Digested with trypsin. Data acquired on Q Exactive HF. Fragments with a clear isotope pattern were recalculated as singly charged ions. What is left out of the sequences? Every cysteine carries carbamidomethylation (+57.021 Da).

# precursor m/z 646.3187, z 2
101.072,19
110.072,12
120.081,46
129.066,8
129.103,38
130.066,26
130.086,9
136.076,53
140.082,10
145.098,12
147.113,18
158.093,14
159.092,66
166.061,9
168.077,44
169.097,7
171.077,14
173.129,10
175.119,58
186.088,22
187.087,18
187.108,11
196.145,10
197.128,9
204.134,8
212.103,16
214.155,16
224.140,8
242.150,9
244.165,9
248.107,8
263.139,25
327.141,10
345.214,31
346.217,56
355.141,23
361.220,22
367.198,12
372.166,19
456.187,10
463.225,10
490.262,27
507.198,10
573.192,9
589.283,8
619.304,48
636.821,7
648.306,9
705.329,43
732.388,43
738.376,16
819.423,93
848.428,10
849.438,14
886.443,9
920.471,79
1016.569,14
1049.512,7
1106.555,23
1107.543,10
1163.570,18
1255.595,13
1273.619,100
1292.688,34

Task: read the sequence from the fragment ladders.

For the precursor at m/z 646.3187 in charge state 2+, the neutral mass is 1290.623 Da.

y ions: C-terminus first, starting mass water plus a proton (19.018):
y1 175.119: +156.101 = R
y3 361.220: +186.101 = a gap, perhaps S + V
y4 490.262: +129.042 = E
y5 619.304: +129.042 = E
y6 732.388: +113.084 = L/I
y7 819.423: +87.035 = S
y8 920.471: +101.048 = T
y9 1106.555: +186.084 = W
y10 1163.570: +57.015 = G
Taking the last y ion from MH+ leaves 128.06 = Q

b ladder as read from the N-terminus, with a proton (1.007) as the base:
b2 186.088: +185.081 = a gap, perhaps A + N, or G + Q
b3 372.166: +186.078 = W

Putting the steps together: QGWTSLEE[gap 186.101]R. This is not a full sequence. L stands for leucine or isoleucine, which have the same mass.

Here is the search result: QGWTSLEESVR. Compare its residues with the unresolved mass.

186.101: SV, 186.100 by calculation
Whole peptide: calculated 1290.620 Da, measured 1290.623.

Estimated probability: 99%
Fragment matches: 101.07 a1, 158.09 a2, 159.09 imm. W, 168.08 b2-H2O, 169.10 SV-H2O internal, 175.12 y1, 186.09 b2, 187.11 SV internal, 355.14 b3-NH3, 361.22 y3, 372.17 b3, 456.19 b4-NH3, 490.26 y4, 619.30 y5, 732.39 y6, 819.42 y7, 920.47 y8, 1106.56 y9, 1163.57 y10